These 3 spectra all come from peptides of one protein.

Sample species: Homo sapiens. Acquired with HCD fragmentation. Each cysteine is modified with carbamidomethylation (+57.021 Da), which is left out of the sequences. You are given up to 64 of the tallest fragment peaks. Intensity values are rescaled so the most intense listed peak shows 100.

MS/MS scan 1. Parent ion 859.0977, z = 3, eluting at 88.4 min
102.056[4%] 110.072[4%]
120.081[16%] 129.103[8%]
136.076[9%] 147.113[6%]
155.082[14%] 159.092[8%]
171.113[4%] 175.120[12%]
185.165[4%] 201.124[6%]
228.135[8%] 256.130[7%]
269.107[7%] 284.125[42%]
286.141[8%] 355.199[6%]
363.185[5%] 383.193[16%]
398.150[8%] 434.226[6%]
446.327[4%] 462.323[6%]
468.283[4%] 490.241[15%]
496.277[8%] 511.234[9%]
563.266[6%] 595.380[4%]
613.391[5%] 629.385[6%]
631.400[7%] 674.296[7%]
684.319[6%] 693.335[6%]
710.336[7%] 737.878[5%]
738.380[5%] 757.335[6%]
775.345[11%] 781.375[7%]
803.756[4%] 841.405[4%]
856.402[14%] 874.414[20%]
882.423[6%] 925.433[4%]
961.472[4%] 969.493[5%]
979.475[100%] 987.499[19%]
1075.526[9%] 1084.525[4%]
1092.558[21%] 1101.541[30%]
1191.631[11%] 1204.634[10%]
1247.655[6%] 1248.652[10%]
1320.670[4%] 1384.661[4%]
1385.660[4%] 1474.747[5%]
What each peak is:
m/z 147.113: y1 +K
m/z 363.185: y3 +SE
m/z 434.226: y4 +A
m/z 563.266: y5 +E
m/z 710.336: y6 +F
m/z 781.375: y7 +A
m/z 882.423: y8 +T
m/z 979.475: y9 +P
m/z 490.241: y9^2
m/z 1092.558: y10 +L
m/z 1191.631: y11 +V
m/z 1320.670: y12 +E
m/z 1474.747: y14 +PG
m/z 737.878: y14^2
m/z 269.107: b2 +MH
m/z 398.150: b3 +E
m/z 511.234: b4 +I
m/z 674.296: b5 +Y
m/z 775.345: b6 +T
m/z 874.414: b7 +V
m/z 987.499: b8 +L
m/z 1101.541: b9 +N
m/z 1384.661: b12 +PGE
m/z 129.103: y1-H2O
m/z 961.472: y9-H2O
m/z 1075.526: y10-NH3
m/z 757.335: b6-H2O
m/z 856.402: b7-H2O
m/z 969.493: b8-H2O
m/z 1084.525: b9-NH3
m/z 684.319: b12-NH3^2
m/z 155.082: int PG
m/z 201.124: int TV
m/z 228.135: int LN
m/z 284.125: int PGE
m/z 286.141: int GEV
m/z 383.193: int PGEV
m/z 496.277: int PGEVL
m/z 102.056: imm E
m/z 110.072: imm H
m/z 120.081: imm F
m/z 136.076: imm Y
m/z 738.380: y14^2 13C
m/z 1385.660: b12 13C
First choice: MHEIYTVLNPGEVLPTAFEASEK
Conf.: 0.99
Alternative assignments: none found

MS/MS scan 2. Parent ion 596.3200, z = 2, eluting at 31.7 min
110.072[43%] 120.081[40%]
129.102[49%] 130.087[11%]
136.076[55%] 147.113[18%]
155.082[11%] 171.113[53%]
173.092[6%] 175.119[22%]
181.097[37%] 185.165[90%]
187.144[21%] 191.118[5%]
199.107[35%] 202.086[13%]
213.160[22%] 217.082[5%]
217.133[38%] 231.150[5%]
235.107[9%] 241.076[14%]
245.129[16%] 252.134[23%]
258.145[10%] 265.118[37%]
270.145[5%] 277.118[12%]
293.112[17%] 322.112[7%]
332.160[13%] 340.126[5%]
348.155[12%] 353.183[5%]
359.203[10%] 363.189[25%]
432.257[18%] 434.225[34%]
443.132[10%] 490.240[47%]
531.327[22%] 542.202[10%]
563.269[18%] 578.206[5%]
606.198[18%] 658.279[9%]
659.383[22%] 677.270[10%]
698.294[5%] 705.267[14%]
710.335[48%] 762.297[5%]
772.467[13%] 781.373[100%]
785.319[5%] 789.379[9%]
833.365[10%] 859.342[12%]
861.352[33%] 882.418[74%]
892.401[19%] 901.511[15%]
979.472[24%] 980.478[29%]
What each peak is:
m/z 147.113: y1 +K
m/z 363.189: y3 +SE
m/z 434.225: y4 +A
m/z 563.269: y5 +E
m/z 710.335: y6 +F
m/z 781.373: y7 +A
m/z 882.418: y8 +T
m/z 979.472: y9 +P
m/z 490.240: y9^2
m/z 213.160: b2 +VL
m/z 129.102: y1-H2O
m/z 130.087: y1-NH3
m/z 258.145: y2-H2O
m/z 185.165: a2
m/z 252.134: int PTA-H2O
m/z 270.145: int PTA
m/z 348.155: int AFE
m/z 120.081: imm F
m/z 980.478: y9 13C
First choice: VLPTAFEASEK
Conf.: 0.90
Alternative assignments: none found

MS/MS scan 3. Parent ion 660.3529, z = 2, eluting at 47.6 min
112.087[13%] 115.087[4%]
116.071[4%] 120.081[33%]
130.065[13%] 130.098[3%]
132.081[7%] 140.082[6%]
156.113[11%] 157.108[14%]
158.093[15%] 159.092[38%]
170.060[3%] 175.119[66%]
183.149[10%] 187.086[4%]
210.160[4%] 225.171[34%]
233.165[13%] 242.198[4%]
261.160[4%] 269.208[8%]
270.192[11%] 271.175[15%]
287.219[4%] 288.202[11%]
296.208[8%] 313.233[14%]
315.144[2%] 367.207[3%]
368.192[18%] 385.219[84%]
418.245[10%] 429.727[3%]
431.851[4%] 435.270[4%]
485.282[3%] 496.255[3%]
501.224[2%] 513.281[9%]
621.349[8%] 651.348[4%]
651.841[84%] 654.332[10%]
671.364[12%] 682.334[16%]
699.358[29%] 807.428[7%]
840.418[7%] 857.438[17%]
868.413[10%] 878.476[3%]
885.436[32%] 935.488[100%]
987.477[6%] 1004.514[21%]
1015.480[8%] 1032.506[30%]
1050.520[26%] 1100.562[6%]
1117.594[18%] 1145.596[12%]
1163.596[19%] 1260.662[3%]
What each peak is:
m/z 175.119: y1 +R
m/z 288.202: y2 +L
m/z 435.270: y3 +F
m/z 621.349: y4 +W
m/z 807.428: y5 +W
m/z 878.476: y6 +A
m/z 935.488: y7 +G
m/z 1050.520: y8 +D
m/z 1163.596: y9 +L
m/z 270.192: b2 +RL
m/z 385.219: b3 +D
m/z 513.281: b5 +GA
m/z 699.358: b6 +W
m/z 885.436: b7 +W
m/z 1032.506: b8 +F
m/z 1145.596: b9 +L
m/z 157.108: y1-H2O
m/z 158.093: y1-NH3
m/z 271.175: y2-NH3
m/z 418.245: y3-NH3
m/z 367.207: b3-H2O
m/z 368.192: b3-NH3
m/z 496.255: b5-NH3
m/z 682.334: b6-NH3
m/z 868.413: b7-NH3
m/z 1015.480: b8-NH3
m/z 242.198: a2
m/z 485.282: a5
m/z 671.364: a6
m/z 857.438: a7
m/z 1004.514: a8
m/z 1117.594: a9
m/z 651.348: prec-H2O^2
m/z 651.841: prec-NH3^2
m/z 233.165: int FL-CO
m/z 261.160: int FL
m/z 315.144: int GAW
m/z 501.224: int GAWW
m/z 112.087: imm R-NH3
m/z 120.081: imm F
m/z 159.092: imm W
First choice: RLDGAWWFLR
Conf.: 0.99
Alternative assignments: none found

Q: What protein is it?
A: Tubulointerstitial nephritis antigen-like (TINAGL1, Q9GZM7).

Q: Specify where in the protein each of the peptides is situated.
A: MHEIYTVLNPGEVLPTAFEASEK (190-212), VLPTAFEASEK (202-212), RLDGAWWFLR (274-283).

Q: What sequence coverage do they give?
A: 7% coverage, from 33 of 467 residues.